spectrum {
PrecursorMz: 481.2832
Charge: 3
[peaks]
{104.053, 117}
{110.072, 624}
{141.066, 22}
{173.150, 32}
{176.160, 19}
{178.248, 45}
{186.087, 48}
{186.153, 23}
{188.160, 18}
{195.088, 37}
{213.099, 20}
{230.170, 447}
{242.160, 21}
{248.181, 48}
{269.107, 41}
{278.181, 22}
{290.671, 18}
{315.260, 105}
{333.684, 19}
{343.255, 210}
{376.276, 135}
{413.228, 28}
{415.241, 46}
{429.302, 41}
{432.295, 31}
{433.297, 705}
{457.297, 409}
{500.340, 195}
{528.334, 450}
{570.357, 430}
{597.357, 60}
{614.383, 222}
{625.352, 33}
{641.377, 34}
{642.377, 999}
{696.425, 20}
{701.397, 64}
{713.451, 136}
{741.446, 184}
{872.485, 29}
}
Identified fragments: y1 +K[TMT6plex] (376.276), y2 +G (433.297), y3 +H (570.357), y4 +M (701.397), b1 +[TMT6plex]-L (343.255), b2 +N (457.297), b3 +A (528.334), b4 +N (642.377), b5 +V (741.446), b6 +M (872.485), b4-NH3 (625.352), a1 (315.260), a2 (429.302), a3 (500.340), a4 (614.383), a5 (713.451), internal NA (186.087), internal HG (195.088), internal MH (269.107), imm(M) (104.053), imm(H) (110.072), tag ion (230.170)
Candidate: [TMT6plex]-LNANVMHGK[TMT6plex]
Match confidence: 99%
Other candidates: nothing close
Chemical formula: C57[13C]8H110N16[15N]2O16S
Mass error: +0.0 ppm
Explained intensity: 91%
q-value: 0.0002
Protein: E3 ubiquitin-protein ligase UBR4 (UBR4, Q5T4S7)
Neutral mass: 1440.828 Da
Order taken from the database: none

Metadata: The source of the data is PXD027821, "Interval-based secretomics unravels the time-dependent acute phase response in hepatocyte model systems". Taxonomy: Homo sapiens. The sample: material: secretome (cell culture supernatant). The enzyme used for digestion was trypsin. Instrument used: Q Exactive.